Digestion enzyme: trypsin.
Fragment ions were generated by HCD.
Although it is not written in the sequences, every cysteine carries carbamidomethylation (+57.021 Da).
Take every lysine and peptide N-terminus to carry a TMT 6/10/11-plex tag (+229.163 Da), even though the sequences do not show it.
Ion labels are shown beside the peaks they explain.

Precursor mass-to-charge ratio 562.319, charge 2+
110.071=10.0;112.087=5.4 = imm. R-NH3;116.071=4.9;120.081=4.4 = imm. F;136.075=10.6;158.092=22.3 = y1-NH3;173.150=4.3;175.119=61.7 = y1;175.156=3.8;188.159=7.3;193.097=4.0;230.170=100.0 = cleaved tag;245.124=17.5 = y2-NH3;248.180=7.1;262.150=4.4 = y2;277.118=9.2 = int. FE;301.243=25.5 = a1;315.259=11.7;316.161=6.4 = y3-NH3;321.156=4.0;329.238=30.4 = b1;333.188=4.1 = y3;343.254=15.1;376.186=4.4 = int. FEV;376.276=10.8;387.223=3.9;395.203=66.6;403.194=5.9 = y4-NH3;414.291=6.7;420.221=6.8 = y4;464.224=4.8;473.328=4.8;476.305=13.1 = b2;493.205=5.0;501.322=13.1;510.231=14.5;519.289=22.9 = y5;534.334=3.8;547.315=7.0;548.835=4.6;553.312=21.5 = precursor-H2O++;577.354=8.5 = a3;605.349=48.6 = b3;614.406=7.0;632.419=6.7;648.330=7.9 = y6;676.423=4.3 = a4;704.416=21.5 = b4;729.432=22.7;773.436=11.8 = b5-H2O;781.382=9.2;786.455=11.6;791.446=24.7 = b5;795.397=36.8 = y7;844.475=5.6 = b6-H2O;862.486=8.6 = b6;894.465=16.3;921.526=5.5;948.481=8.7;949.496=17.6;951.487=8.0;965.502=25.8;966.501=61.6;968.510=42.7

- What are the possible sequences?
  VFEVSASR - 99%